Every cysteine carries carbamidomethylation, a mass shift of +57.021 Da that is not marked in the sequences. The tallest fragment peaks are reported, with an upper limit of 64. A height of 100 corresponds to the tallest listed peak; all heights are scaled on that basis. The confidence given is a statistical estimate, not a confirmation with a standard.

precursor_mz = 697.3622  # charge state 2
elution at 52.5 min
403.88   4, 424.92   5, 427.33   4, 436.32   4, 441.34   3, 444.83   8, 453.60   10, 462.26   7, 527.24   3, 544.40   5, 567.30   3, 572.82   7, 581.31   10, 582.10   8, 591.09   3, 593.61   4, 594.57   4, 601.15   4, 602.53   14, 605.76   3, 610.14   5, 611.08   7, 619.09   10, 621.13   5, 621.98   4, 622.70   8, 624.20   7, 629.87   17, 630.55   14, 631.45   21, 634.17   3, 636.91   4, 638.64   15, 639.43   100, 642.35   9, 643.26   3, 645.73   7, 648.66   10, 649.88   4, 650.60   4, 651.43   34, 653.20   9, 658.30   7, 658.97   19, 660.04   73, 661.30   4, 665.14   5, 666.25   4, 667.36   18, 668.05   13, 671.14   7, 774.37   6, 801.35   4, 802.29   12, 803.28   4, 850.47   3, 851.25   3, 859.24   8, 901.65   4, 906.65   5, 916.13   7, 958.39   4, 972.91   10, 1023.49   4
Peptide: DILESYERRRG
How sure: fairly confident
Other possibilities: none
Modifications: none
Mass error: -0.8 ppm
Intensity explained: 13%
Bonds covered: 2 of 10
Protein: Protein hob1 (hob1, O74352)
Location: 251-261
Protein's organism: Schizosaccharomyces pombe
Precursor neutral mass: 1392.710 Da
Residues the ladder does not order: D1-E7
Annotation: {"544.40": "y4", "660.04": "b10++", "850.47": "b7"}

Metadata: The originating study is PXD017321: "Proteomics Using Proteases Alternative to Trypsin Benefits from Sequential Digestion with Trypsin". The origin of the sample is Schizosaccharomyces pombe OY26. MS2 spectra: CID, acquired on LTQ Orbitrap Elite. Expect fragment mass errors of up to 0.5 m/z.